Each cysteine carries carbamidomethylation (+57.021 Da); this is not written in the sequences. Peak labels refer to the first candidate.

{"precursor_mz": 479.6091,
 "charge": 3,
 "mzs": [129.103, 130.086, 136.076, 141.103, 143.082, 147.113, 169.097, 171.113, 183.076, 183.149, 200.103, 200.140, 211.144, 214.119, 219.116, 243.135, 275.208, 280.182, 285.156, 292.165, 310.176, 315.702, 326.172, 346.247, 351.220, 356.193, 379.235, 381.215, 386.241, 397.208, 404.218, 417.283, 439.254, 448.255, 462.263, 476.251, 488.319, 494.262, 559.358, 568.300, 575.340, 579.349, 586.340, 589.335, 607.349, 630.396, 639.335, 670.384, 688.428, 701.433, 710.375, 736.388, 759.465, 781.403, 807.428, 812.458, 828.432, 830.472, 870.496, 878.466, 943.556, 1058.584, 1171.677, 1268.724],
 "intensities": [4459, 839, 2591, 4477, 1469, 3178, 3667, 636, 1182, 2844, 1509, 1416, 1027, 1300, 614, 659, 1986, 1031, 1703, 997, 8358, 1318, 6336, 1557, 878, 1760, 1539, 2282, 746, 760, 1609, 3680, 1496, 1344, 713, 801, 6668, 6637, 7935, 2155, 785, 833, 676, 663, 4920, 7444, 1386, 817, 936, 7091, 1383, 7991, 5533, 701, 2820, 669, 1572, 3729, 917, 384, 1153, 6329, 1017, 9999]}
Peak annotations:
147.113 y1
275.208 y2
346.247 y3
417.283 y4
488.319 y5
559.358 y6
280.182 y6++
630.396 y7
315.702 y7++
701.433 y8
351.220 y8++
830.472 y9
943.556 y10
1058.584 y11
1171.677 y12
586.340 y12++
1268.724 y13
670.384 y14++
169.097 b2
379.235 b4
494.262 b5
607.349 b6
736.388 b7
807.428 b8
878.466 b9
129.103 y1-H2O
130.086 y1-NH3
812.458 y9-H2O
476.251 b5-H2O
589.335 b6-H2O
141.103 a2
579.349 a6
143.082 internal AA
183.149 internal PI-CO
200.140 internal AK
211.144 internal PI
214.119 internal AAA
243.135 internal LE
285.156 internal AAAA
326.172 internal PID
397.208 internal APID
439.254 internal PIDL
568.300 internal PIDLE
639.335 internal PIDLEA
Top candidate: PAPIDLEAAAAAAKK 99%
Theoretical neutral mass: 1435.8035 Da; Error: +1.4 ppm; Bonds covered: 14 of 14; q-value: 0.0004; Species: Trichoplusia ni; Neutral mass: 1435.805 Da

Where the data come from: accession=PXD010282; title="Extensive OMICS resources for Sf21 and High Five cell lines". Species in the dataset: Spodoptera frugiperda and Trichoplusia ni. Experimental condition: strain: High Five; material: cells; extract: tryptic peptides, high pH reversed-phase prefractionated; method: MaxQuant Andromeda peak list, HCD FTMS. Peptides were generated by digestion with trypsin. Fragment m/z values are singly charged equivalents where a charge could be assigned, and as recorded otherwise.